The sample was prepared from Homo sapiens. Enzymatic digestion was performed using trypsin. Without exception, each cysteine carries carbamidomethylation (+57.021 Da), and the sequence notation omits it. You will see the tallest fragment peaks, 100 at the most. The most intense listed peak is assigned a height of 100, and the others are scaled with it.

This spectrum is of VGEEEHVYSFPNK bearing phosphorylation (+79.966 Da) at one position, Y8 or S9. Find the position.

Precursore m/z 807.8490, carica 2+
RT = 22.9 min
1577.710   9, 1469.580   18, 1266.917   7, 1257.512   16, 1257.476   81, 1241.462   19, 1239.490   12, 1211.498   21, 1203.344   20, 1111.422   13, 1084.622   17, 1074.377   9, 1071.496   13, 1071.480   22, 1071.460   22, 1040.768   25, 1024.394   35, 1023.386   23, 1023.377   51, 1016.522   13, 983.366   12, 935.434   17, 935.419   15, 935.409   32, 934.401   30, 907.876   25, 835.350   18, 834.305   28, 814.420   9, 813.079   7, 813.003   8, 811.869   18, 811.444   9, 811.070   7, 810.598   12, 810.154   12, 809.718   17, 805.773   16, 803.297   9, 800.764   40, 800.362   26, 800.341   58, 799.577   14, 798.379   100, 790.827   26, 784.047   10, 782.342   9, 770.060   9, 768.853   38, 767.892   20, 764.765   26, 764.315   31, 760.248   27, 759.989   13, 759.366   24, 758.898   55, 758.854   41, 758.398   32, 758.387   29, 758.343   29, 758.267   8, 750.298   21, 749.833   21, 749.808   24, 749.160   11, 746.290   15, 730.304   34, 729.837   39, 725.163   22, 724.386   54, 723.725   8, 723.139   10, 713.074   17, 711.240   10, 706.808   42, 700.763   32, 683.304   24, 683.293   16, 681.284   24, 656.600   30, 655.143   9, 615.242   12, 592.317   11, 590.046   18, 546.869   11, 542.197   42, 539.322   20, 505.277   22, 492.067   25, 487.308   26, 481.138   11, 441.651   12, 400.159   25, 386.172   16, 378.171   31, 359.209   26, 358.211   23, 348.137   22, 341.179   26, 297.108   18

The modification is located at Y8, i.e. VGEEEHVY[+79.9663]SFPNK. On the basis of y5 at 592.317 and b8 at 1023.386, the site that fits is Y8, not S9.

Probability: 99%
Explained peaks: 1257.476 -> b10, 758.854 -> prec-H3PO4++, 935.409 -> y7 13C, 934.401 -> y7, 341.179 -> y3-NH3, 681.284 -> b6, 749.808 -> y12-NH3++, 358.211 -> y3, 1023.386 -> b8, 1071.460 -> y8, 505.277 -> y4, 835.350 -> y6, 1239.490 -> b10-H2O, 592.317 -> y5